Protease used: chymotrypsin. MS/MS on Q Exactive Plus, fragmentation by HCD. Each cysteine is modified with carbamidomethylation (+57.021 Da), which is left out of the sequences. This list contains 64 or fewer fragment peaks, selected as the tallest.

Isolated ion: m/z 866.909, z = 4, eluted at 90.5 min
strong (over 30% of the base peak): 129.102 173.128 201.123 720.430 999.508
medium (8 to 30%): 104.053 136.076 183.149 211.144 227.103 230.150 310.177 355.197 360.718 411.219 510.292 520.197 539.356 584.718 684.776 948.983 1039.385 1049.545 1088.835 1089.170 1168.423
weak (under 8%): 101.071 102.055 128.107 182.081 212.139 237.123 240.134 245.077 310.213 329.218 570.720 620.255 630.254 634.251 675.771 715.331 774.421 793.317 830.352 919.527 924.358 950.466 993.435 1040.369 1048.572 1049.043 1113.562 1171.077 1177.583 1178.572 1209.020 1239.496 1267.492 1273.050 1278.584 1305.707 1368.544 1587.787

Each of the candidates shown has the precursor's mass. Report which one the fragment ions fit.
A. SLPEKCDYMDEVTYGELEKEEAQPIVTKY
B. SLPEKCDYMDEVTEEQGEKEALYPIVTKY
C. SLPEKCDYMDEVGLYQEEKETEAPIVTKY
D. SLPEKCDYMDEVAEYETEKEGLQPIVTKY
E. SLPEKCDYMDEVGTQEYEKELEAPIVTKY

Choice A, SLPEKCDYMDEVTYGELEKEEAQPIVTKY. Count the b and y ions that match: 23 for A, 19 for B, 19 for C, 18 for D and 19 for E.

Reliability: firm, 99%
Assigned peaks: 101.071 = Imm-Q, 102.055 = Imm-E, 104.053 = Imm-M, 136.076 = Imm-Y, 173.128 = a2, 182.081 = y1, 183.149 = LP-CO internal, 201.123 = b2, 211.144 = LP internal, 212.139 = TK-H2O internal, 227.103 = PE internal, 230.150 = TK internal, 245.077 = DE internal, 310.177 = y2, 310.213 = PIV internal, 329.218 = VTK internal, 355.197 = PEK internal, 360.718 = y6++, 411.219 = y3, 510.292 = y4, 539.356 = PIVTK internal, 620.255 = b10++, 630.254 = PEKCD internal, 675.771 = b11-H2O++, 684.776 = b11++, 720.430 = y6, 774.421 = y13++, 793.317 = PEKCDY internal, 919.527 = y8, 948.983 = y16++, 993.435 = b8, 999.508 = y17++, 1048.572 = y9, 1049.043 = y18++, 1049.545 = y18++ isotope, 1088.835 = y27+++, 1089.170 = y27+++ isotope, 1113.562 = y19++, 1171.077 = y20++, 1209.020 = b20++, 1239.496 = b10, 1305.707 = y11, 1368.544 = b11